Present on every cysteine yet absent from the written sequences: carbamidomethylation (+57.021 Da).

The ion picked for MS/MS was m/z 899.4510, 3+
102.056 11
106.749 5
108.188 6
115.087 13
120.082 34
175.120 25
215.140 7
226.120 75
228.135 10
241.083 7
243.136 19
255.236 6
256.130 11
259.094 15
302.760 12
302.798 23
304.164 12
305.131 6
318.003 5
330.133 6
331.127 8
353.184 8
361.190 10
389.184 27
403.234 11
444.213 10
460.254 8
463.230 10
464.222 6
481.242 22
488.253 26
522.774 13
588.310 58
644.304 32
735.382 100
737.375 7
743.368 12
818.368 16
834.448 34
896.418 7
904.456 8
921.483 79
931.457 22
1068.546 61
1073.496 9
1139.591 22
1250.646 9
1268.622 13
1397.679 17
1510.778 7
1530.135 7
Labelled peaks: 175.120 y1; 304.164 y2; 403.234 y3; 588.310 y5; 735.382 y6; 834.448 y7; 921.483 y8; 1068.546 y9; 1139.591 y10; 1268.622 y11; 1397.679 y12; 1510.778 y13; 256.130 b2; 353.184 b3; 481.242 b4; 644.304 b5; 743.368 b6; 1073.496 b9; 904.456 y8-NH3; 463.230 b4-H2O; 464.222 b4-NH3; 228.135 a2; 215.140 int EL-CO; 226.120 int PQ; 241.083 int EE-H2O; 243.136 int EL; 259.094 int EE; 330.133 int EEA; 331.127 int SNE; 389.184 int PQY; 444.213 int SNEL; 488.253 int PQYV; 102.056 imm. E; 120.082 imm. F
Matches:
1. [Formyl]-NLPQYVSNELLEEAFSVFGQVER | strong
Modified residues: formylation on the N-terminus | Error: +6.7 ppm | Explained intensity: 82% | Measured neutral mass: 2695.331 Da

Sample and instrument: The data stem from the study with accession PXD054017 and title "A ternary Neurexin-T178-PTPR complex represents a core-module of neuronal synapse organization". Species in the dataset: Mus musculus and Rattus norvegicus. Digest: trypsin. These are HCD spectra.